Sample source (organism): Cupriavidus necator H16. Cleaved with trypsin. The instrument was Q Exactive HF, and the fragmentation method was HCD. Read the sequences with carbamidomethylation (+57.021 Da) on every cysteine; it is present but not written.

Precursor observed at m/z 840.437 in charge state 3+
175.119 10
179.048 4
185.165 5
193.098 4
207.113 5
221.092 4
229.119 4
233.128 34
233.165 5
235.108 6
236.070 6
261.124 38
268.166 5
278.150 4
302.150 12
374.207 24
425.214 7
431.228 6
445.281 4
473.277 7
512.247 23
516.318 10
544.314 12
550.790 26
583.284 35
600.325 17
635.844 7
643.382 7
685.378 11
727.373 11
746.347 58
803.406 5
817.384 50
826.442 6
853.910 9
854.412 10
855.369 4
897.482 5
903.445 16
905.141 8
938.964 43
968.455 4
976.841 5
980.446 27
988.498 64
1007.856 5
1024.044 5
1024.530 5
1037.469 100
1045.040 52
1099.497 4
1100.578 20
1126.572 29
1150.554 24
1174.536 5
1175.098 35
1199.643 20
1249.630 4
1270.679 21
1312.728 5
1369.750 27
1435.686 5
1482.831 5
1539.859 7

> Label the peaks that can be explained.
- 175.12: y1
- 193.10: internal-GY-CO
- 207.11: internal-YA-CO
- 221.09: internal-GY
- 229.12: internal-EV
- 233.13: internal-PY-CO
- 235.11: internal-YA
- 261.12: internal-PY
- 268.17: b3
- 374.21: internal-LPY
- 425.21: y3
- 431.23: b4
- 473.28: internal-PYLV
- 512.25: y4
- 516.32: a5
- 544.31: b5
- 583.28: y5
- 635.84: b12++
- 643.38: b6
- 685.38: b13++
- 746.35: y6
- 817.38: y7
- 853.91: y15++
- 854.41: y15++ isotope
- 903.45: y16++
- 938.96: y17++
- 980.45: y8
- 988.50: y18++
- 1037.47: y9
- 1045.04: y19++
- 1126.57: y20++
- 1150.55: y10
- 1175.10: y21++
- 1249.63: y11
- 1270.68: b12
- 1369.75: b13
- 1435.69: y13
- 1482.83: b14
- 1539.86: b15

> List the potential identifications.
1. GLPYLVAVRDGEVLGYAYASSYR (confidence 0.99)

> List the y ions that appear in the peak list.
y1, y3, y4, y5, y6, y7, y8, y9, y10, y11, y13, y15, y16, y17, y18, y19, y20 and y21.

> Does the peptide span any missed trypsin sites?
1 found, after R9.

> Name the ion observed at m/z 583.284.
The ion observed at m/z 583.284 is y5. It represents the last 5 residues (ASSYR), charge 1+.

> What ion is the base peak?
The peak at m/z 1037.469 is y9: the last 9 residues (GYAYASSYR), charge 1+.